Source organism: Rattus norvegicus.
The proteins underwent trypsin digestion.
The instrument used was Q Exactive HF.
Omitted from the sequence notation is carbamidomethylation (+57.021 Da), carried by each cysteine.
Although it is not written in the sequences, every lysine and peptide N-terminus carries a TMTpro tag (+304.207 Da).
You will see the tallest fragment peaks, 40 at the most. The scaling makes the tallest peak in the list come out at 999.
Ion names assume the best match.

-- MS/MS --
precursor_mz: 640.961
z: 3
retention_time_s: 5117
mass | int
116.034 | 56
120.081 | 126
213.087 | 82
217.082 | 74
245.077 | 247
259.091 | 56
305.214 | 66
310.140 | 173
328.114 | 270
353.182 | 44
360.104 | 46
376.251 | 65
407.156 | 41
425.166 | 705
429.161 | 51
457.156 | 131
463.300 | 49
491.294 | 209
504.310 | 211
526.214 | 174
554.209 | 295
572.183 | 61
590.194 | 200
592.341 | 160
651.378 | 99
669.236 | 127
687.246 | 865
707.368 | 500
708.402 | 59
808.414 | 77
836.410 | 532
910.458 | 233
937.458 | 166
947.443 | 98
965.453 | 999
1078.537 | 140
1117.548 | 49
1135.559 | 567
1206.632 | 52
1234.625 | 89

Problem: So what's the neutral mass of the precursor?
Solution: First m/z − 1.00728, then × 3: 1919.861 Da.

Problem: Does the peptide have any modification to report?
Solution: Negative.

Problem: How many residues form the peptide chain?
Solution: Peptide length = 14 residues.

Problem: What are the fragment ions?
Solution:
965.453: b5+
687.246: y6+
425.166: internal PPDD
1135.559: b7+
836.410: b4+
707.368: b3+
554.209: internal PPDDE
328.114: internal PDD
245.077: y2-H2O+
491.294: b1+
590.194: y5+
310.140: internal PPD
937.458: a5+
592.341: b2+
1078.537: b6+
457.156: internal PDDE
669.236: y6-H2O+
947.443: b5-H2O+
1234.625: b8+
213.087: internal PD
808.414: a4+
217.082: internal TD
305.214: cleaved tag
572.183: y5-H2O+
116.034: y1-H2O+
259.091: internal EE
1206.632: a8+
463.300: a1+
1117.548: b7-H2O+
360.104: y3-H2O+

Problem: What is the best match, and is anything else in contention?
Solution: WTDEELGVPPDDED (firm, 99%)

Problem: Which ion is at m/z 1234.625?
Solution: The peak at m/z 1234.625 is assigned to b8+, which represents the first 8 residues (WTDEELGV), charge 1+.

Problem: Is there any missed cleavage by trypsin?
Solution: No.

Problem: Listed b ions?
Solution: b1, b2, b3, b4, b5, b6, b7 and b8.

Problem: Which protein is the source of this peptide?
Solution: NADH dehydrogenase [ubiquinone] 1 beta subcomplex subunit 2, mitochondrial (Ndufb2, A6IEV7), residues 92 to 105.